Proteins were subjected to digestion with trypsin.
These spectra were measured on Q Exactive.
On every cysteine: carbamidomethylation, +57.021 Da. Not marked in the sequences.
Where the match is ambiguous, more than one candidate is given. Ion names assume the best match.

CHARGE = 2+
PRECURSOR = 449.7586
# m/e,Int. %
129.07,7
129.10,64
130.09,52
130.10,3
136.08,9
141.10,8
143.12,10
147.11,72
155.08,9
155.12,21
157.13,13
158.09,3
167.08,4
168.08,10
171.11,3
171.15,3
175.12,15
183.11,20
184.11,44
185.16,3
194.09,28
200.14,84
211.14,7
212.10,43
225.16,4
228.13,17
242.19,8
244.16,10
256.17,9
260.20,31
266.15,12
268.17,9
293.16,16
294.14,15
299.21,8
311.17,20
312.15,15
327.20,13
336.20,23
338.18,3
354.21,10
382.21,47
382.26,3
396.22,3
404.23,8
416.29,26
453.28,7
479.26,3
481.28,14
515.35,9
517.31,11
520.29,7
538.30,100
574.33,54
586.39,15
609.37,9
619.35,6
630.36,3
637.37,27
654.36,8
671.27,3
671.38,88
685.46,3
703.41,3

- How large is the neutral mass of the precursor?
  Applying (m/z − 1.00728) × 2 yields 897.503 Da.

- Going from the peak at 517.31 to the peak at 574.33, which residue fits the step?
  Spacing 57.02 -> glycine (G), residue mass 57.02.

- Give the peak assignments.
  y1 +R 175.12, y3 +QT 404.23, y4 +L 517.31, y5 +G 574.33, y6 +P 671.38, y6^2 336.20, b2 +NL 228.13, b4 +PG 382.21, y1-NH3 158.09, y6-NH3 654.36, a2 200.14, a4 354.21, LPG internal 268.17, PGLQ internal 396.22

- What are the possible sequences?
  NLPGLQTR [99%]

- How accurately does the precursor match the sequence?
  The error is -0.6 ppm, given a calculated m/z of 449.7589.